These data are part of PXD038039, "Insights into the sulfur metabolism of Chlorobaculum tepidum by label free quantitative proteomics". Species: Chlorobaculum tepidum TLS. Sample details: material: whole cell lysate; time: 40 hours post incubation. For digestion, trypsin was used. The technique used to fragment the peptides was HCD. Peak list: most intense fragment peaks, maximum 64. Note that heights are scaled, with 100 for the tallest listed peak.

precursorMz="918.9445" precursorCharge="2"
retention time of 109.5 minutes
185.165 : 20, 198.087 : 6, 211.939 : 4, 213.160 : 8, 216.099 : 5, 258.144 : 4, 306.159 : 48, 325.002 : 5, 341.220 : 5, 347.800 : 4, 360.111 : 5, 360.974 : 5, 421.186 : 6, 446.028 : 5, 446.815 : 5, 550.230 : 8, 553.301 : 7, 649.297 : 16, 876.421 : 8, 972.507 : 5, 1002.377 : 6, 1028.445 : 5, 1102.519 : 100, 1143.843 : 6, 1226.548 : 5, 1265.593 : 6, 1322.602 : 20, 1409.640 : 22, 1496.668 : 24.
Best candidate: LVQSSGYPEQVVEDMR
Reliability: 0.99
PTMs: none | Formula: C78H125N21O28S | Mass error: +1.1 ppm | Share of listed intensity explained: 83% | Cleavages seen: 11 of 15 | Neutral mass: 1835.874 Da | Residues the ladder does not order: L1-V2, P8-E9, Q10-V11, M15-R16
Interpreted peaks:
185.165 : 20 [a2], 198.087 : 6 [int(QS-H2O)], 211.939 : 4 [?], 213.160 : 8 [b2], 216.099 : 5 [int(QS)], 258.144 : 4 [?], 306.159 : 48 [y2], 325.002 : 5 [?], 341.220 : 5 [b3], 347.800 : 4 [?], 360.111 : 5 [?], 360.974 : 5 [?], 421.186 : 6 [y3], 446.028 : 5 [?], 446.815 : 5 [?], 550.230 : 8 [y4], 553.301 : 7 [int(PEQVV)], 649.297 : 16 [y5], 876.421 : 8 [y7], 972.507 : 5 [?], 1002.377 : 6 [?], 1028.445 : 5 [?], 1102.519 : 100 [y9], 1143.843 : 6 [?], 1226.548 : 5 [?], 1265.593 : 6 [y10], 1322.602 : 20 [y11], 1409.640 : 22 [y12], 1496.668 : 24 [y13].